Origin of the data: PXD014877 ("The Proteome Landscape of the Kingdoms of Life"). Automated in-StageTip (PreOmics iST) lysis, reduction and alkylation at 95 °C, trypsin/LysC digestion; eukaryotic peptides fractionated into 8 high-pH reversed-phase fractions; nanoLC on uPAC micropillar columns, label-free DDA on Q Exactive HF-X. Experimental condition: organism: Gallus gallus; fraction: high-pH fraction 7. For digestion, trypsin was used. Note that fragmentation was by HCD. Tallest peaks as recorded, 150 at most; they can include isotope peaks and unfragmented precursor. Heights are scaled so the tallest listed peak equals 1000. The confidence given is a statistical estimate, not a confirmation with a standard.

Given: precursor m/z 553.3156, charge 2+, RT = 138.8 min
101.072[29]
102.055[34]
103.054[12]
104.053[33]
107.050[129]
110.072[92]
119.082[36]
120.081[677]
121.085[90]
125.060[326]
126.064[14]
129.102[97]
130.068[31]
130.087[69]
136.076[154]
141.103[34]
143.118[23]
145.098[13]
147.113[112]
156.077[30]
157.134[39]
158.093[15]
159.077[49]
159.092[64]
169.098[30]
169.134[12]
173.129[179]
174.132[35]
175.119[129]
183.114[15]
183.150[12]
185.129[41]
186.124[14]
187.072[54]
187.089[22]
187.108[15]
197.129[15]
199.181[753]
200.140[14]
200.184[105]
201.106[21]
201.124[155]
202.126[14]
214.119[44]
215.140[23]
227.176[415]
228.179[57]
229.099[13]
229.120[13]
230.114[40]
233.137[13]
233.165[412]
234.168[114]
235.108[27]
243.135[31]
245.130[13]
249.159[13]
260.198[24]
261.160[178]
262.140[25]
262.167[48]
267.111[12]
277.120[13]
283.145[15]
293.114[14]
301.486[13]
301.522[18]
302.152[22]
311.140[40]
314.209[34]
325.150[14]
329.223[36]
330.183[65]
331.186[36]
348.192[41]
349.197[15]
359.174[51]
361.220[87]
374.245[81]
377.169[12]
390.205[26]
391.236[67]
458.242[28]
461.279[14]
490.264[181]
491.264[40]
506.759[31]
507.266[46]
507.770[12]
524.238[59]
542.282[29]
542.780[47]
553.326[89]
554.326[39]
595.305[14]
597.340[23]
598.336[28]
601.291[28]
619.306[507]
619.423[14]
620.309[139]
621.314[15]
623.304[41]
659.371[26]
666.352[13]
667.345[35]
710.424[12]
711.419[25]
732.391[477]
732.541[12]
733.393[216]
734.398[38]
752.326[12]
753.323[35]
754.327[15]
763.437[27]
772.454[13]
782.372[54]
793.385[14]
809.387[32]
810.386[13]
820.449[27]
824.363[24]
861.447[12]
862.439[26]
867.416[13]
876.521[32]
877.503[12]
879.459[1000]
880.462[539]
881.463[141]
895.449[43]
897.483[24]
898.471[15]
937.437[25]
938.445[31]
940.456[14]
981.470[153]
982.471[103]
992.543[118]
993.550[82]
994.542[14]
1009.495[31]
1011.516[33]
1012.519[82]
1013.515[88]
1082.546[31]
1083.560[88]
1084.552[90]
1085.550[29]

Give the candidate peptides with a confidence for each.
LLFLEESVR
ID confidence: 99%

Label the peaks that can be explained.
y1 = 175.119, y3 = 361.220, y4 = 490.264, y5 = 619.306, y6 = 732.391, y7 = 879.459, y8 = 992.543, b2 = 227.176, b3 = 374.245, y1-NH3 = 158.093, y5-H2O = 601.291, y7-H2O = 861.447, y7-NH3 = 862.439, a2 = 199.181, SV-H2O internal = 169.098, SV internal = 187.108, LE-CO internal = 215.140, LF-CO internal = 233.165, LE internal = 243.135, LF internal = 261.160, FLE internal = 390.205, Imm-E = 102.055, Imm-F = 120.081, Imm-F iso1 = 121.085, a2 iso1 = 200.184, b2 iso1 = 228.179, LF-CO internal iso1 = 234.168, y4 iso1 = 491.264, y5 iso1 = 620.309, y5 iso2 = 621.314, y6 iso1 = 733.393, y6 iso2 = 734.398, y7 iso1 = 880.462, y7 iso2 = 881.463, y8 iso1 = 993.550

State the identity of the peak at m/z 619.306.
At m/z 619.306 the ion is y5, which denotes the last 5 residues (EESVR), charge 1+.

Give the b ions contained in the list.
b2 and b3.

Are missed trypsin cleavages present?
None.